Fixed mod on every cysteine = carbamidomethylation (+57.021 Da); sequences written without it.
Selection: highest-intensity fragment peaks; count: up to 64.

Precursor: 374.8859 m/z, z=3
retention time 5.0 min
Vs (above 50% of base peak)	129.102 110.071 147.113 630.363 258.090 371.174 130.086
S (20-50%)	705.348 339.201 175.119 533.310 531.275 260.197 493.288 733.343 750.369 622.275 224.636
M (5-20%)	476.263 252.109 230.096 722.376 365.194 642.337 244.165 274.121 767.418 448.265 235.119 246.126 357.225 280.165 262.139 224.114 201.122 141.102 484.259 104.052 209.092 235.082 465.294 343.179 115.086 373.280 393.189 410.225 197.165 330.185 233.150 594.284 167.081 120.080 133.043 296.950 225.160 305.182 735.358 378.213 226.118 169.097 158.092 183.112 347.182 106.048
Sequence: KLNHPCIIK
Chance of being right: 99%
Modified residues: only the fixed ones | Chemical formula: C50H87N15O12S | Calculated mass: 1121.6379 Da | Error: -1.8 ppm | Share of listed intensity explained: 55% | Bond coverage: 6 of 8 | Observed mass: 1121.636 Da
Peaks accounted for: y1-H2O 129.102, imm(H) 110.071, y1 147.113, y5 630.363, PCI internal 371.174, y1-NH3 130.086, b3-NH3 339.201, y4 533.310, y2 260.197, b4 493.288, b6-NH3 733.343, b6 750.369, b4-NH3 476.263, a6 722.376, LNH internal 365.194, y6 767.418, PCII internal 484.259, a4 465.294, y3 373.280, imm(C(cam)) 133.043, b2-NH3 225.160

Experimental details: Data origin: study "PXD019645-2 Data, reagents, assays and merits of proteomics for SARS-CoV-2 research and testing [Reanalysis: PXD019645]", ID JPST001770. Enzymatic digestion was performed using trypsin. Instrument | Orbitrap Fusion Lumos.